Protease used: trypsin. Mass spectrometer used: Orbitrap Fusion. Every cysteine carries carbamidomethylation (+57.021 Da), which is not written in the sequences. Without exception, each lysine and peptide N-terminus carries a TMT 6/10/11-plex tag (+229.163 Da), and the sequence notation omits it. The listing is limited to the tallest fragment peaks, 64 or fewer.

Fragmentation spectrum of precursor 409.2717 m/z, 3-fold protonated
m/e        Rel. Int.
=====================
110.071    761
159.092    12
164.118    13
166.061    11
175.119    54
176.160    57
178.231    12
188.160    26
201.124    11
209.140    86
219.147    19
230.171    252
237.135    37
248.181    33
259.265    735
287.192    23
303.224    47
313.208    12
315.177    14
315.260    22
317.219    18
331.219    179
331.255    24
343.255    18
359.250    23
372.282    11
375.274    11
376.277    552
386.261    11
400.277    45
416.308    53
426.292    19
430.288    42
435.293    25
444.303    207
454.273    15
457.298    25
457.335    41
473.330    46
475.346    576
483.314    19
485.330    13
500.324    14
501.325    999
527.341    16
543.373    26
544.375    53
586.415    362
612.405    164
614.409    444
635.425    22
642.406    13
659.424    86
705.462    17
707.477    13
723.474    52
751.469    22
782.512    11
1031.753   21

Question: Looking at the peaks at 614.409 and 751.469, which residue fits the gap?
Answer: The residue matching the gap of 137.060 is histidine (H), residue mass 137.059.

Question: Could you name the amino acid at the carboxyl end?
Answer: Lysine (K)

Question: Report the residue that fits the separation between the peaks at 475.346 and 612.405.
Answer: The difference is 137.059, which corresponds to histidine (H), residue mass 137.059.

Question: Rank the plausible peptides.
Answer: TLGLHVK
Estimated confidence: near certain

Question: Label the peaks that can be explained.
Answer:
501.325 b3
110.071 imm(H)
475.346 y2
376.277 y1
614.409 b4
586.415 a4
230.171 intact tag
444.303 b2
331.219 b1
612.405 y3
209.140 int. HV-CO
416.308 a2
723.474 a5
303.224 a1
473.330 a3
457.335 y2-H2O
237.135 int. HV
359.250 y1-NH3
751.469 b5
426.292 b2-H2O
483.314 b3-H2O
707.477 y4-H2O
782.512 y5

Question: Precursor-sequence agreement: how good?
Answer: We calculate m/z 409.2726, so the error is -2.2 ppm.